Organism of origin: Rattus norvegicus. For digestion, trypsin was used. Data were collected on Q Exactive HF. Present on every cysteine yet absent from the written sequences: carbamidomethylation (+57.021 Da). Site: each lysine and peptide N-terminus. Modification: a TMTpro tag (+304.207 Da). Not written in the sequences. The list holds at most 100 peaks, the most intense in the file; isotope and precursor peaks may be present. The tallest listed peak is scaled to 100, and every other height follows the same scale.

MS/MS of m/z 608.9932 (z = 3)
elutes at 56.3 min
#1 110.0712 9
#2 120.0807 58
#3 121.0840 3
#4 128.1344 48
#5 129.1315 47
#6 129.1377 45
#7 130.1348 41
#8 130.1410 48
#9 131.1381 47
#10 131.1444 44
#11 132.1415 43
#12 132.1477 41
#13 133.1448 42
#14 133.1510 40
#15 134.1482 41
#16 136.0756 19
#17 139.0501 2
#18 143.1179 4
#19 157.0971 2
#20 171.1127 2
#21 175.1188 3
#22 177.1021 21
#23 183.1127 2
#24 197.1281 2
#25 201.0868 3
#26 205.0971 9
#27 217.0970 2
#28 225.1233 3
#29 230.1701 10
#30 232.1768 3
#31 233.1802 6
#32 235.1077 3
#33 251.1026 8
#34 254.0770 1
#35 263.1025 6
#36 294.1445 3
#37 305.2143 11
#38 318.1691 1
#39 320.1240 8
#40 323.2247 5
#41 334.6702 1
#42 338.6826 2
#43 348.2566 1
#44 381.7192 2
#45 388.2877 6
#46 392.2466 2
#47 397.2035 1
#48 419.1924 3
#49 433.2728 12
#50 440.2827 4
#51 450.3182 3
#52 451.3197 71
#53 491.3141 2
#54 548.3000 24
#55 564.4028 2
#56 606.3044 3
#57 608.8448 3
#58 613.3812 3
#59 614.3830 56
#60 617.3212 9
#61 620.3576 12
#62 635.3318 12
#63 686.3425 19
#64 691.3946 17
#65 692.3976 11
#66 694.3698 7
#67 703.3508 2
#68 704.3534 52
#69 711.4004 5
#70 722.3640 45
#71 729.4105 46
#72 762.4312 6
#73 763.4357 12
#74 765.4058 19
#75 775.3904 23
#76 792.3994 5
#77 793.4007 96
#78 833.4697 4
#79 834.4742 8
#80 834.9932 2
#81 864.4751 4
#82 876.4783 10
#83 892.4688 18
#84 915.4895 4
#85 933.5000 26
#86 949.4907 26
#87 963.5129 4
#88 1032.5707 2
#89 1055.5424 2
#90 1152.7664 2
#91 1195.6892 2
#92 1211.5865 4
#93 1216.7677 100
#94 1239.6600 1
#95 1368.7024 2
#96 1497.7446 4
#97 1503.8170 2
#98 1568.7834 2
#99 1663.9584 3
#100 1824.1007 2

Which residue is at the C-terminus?
Lysine, symbol K.

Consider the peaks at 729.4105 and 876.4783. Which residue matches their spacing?
Observed difference: 147.0678. Matching residue: phenylalanine (F). Residue mass: 147.0684.

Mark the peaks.
Imm-F 120.0807, Imm-F 13C 121.0840, reporter ion 128.1344, reporter ion 129.1315, reporter ion 129.1377, reporter ion 130.1348, reporter ion 130.1410, reporter ion 131.1381, reporter ion 131.1444, reporter ion 132.1415, reporter ion 132.1477, reporter ion 133.1448, reporter ion 133.1510, reporter ion 134.1482, Imm-Y 136.0756, internal-AV-CO 143.1179, internal-VG 157.0971, internal-AV 171.1127, internal-GF-CO 177.1021, internal-GF 205.0971, internal-FD-CO 235.1077, internal-FD 263.1025, whole tag 305.2143, internal-GFD 320.1240, internal-VGFD 419.1924, b(1) 433.2728, y(1) 451.3197, b(2) 548.3000, y(2) 614.3830, b(3)-H2O 617.3212, b(3) 635.3318, a(4) 694.3698, b(4)-H2O 704.3534, y(3)-H2O 711.4004, b(4) 722.3640, y(3) 729.4105, a(5) 765.4058, b(5)-H2O 775.3904, b(5) 793.4007, a(6) 864.4751, y(4) 876.4783, b(6) 892.4688, y(5)-H2O 915.4895, y(5) 933.5000, b(7) 949.4907, y(6) 1032.5707, b(9) 1211.5865

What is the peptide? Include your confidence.
QDSSAVGFDYK (prob. 99%)

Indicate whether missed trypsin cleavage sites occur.
There are none.

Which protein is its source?
Src substrate cortactin (Cttn, D3ZGE6), residues 291 to 301.

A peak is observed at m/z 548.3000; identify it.
mz=548.3000; ion=b(2); description=the first 2 residues (QD), charge 1+

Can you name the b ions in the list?
b1, b2, b3, b4, b5, b6, b7 and b9.